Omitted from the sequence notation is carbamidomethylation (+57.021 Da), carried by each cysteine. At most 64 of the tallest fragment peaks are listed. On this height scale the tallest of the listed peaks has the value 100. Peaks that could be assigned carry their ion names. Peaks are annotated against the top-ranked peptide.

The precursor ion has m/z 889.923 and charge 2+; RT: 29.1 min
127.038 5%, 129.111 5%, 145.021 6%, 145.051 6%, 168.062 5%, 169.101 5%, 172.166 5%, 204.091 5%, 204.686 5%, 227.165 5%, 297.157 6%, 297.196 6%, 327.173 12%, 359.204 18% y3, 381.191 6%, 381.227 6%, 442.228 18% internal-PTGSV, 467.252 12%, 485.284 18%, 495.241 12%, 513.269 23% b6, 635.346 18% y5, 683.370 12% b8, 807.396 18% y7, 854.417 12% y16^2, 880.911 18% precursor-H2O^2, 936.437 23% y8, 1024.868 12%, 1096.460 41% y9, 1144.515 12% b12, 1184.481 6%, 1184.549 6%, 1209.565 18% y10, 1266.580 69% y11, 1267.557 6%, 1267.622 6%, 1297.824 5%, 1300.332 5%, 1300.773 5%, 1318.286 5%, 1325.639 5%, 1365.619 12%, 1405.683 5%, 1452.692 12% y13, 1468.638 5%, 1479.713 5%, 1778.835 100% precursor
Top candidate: APTGSVGICEGDYLPSR
Est. probability: 99%
Not ruled out: nothing close
Modifications: only the fixed ones; Chemical formula: C75H119N21O27S; Matched intensity: 66%; Backbone bonds with an ion: 9 of 16; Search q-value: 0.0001; Source protein: Phosphoinositide phosphatase (CEY00_Acc00359, A0A2R6S0F5); Protein positions: 408-424

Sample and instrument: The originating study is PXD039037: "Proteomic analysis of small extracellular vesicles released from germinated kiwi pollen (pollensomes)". Origin (species): Actinidia chinensis. EVs pelleted by ultracentrifugation (100000 g) from germination medium, lysed in RIPA, S-trap trypsin digestion, RP-HPLC (C18 microflow) on TripleTOF 6600+, data-dependent acquisition (Top 30). Sample conditions: material: extracellular vesicles from pollen; treatment: germinated pollen; medium: germination medium (10% sucrose, boric acid, calcium nitrate). Protease for the digest: trypsin. The mass spectrometer used for acquisition was TripleTOF 6600.